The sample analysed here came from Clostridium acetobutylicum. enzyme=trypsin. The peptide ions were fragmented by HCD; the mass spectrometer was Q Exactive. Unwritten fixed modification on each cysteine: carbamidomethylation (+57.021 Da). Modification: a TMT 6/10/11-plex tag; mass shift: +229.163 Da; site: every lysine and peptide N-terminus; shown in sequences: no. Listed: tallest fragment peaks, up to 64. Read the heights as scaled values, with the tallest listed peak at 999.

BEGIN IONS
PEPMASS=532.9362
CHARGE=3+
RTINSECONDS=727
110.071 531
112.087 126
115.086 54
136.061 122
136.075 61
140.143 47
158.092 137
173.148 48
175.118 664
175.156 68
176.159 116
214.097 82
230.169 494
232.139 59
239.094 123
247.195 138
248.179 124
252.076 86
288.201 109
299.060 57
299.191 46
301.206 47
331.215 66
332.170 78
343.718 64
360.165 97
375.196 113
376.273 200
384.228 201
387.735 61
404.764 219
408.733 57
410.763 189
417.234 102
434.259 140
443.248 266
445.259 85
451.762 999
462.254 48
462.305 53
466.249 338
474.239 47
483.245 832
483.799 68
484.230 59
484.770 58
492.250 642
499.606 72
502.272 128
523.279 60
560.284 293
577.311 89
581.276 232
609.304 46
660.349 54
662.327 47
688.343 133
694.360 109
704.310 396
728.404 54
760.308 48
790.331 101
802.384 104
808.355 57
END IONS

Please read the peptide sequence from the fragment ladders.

For precursor m/z 532.9362 and charge 3+: neutral mass 1595.787 Da.

y ladder, starting at 19.018 for water plus a proton, read from the C-terminus:
y1 175.118: +156.100 = R
y? 466.249: +291.131 = tentatively Q + Y, order unknown
y? 581.276: +115.027 = D
y? 694.360: +113.084 = L/I
Subtracting the last y ion from MH+: 902.43 = a gap of unknown composition

The b ladder begins at 1.007 (a proton) and is read from the N-terminus:
b1 331.215: +330.208 = T with the terminal +229.16
b2 445.259: +114.044 = N
b3 560.284: +115.025 = D
b4 688.343: +128.059 = Q
b5 802.384: +114.041 = N

The complement of y 694.360 lies 101.06 from b 802.384: T

That gives TNDQNTLD<291.131>R; these steps do not settle the rest. L is written for L/I.

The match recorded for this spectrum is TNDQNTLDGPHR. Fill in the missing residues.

- GPH: calculated 291.133, observed 291.131
The whole peptide comes to 1595.785 Da, against 1595.787 measured.

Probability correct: 99%
Annotated peaks:
m/z 175.118: y1
m/z 466.249: y4
m/z 581.276: y5
m/z 694.360: y6
m/z 331.215: b1
m/z 445.259: b2
m/z 560.284: b3
m/z 688.343: b4
m/z 802.384: b5
m/z 158.092: y1-17
m/z 660.349: a4
m/z 110.071: H immonium
m/z 112.087: R-17 immonium
m/z 230.169: cleaved tag